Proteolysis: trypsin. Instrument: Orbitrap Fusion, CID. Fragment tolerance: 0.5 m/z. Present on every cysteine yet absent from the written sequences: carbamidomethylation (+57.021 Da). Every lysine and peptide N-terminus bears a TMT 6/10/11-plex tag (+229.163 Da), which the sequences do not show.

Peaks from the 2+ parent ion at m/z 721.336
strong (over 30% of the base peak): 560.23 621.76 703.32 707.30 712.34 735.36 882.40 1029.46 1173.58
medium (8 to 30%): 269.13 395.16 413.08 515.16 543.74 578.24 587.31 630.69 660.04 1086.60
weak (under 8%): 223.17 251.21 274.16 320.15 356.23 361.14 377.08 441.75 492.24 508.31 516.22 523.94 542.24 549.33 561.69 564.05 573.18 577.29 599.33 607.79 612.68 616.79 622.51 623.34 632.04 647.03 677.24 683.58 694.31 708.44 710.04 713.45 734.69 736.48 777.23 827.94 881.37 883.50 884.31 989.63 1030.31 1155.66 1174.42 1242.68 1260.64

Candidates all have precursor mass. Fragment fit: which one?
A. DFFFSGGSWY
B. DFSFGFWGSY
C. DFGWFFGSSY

C; DFGWFFGSSY. Tally of matched b and y ions: 2 for A, 4 for B and 13 for C.

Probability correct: 99%
Annotated peaks: 269.13 (y2), 356.23 (y3), 395.16 (y4-18), 413.08 (y4), 492.24 (b2), 542.24 (y5-18), 560.23 (y5), 707.30 (y6), 708.44 (y6 M+1), 712.34 (prec-18(2+)), 735.36 (b4), 736.48 (b4 M+1), 882.40 (b5), 883.50 (b5 M+1), 1029.46 (b6), 1030.31 (b6 M+1), 1086.60 (b7), 1155.66 (b8-18), 1173.58 (b8), 1174.42 (b8 M+1), 1242.68 (b9-18), 1260.64 (b9)